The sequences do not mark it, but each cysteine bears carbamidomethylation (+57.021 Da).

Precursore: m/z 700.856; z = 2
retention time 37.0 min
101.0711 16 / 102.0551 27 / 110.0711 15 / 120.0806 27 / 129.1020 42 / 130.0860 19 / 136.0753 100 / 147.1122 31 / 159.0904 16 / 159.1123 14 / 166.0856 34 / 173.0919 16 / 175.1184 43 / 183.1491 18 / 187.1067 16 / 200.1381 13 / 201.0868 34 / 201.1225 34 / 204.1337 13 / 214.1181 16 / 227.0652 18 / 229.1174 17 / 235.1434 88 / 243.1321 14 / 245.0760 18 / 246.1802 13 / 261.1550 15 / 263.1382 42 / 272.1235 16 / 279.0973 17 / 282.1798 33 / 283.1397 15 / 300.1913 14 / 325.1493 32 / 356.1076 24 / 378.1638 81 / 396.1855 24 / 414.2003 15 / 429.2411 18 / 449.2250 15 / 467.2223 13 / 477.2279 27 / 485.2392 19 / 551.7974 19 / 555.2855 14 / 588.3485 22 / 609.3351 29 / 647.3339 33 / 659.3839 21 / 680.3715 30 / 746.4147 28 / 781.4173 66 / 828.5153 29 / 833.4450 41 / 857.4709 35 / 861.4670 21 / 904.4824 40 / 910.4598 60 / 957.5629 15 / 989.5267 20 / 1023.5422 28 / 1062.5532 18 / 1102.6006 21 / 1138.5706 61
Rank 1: VYDLETASAIYR
ID confidence: firm, 99%
Modified residues: none
Theoretical neutral mass: 1399.6983 Da
Explained intensity: 37%
Backbone bonds with an ion: 7 of 11
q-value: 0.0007
Observed mass: 1399.697 Da
Termini: one end was not made by the enzyme
Order not fixed by the main ion series: V1-Y2, S8-Y11
Assigned peaks: y1 at 175.12, y5 at 609.34, y6 at 680.37, y7 at 781.42, y8 at 910.46, y9 at 1023.54, y10 at 1138.57, b2 at 263.14, b3 at 378.16, a2 at 235.14, immonium E at 102.06, immonium Y at 136.08

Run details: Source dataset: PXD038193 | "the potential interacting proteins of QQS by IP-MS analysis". Source organism: Arabidopsis thaliana. Proteolysis was carried out with trypsin. The spectra come from LTQ, and fragmentation was by HCD.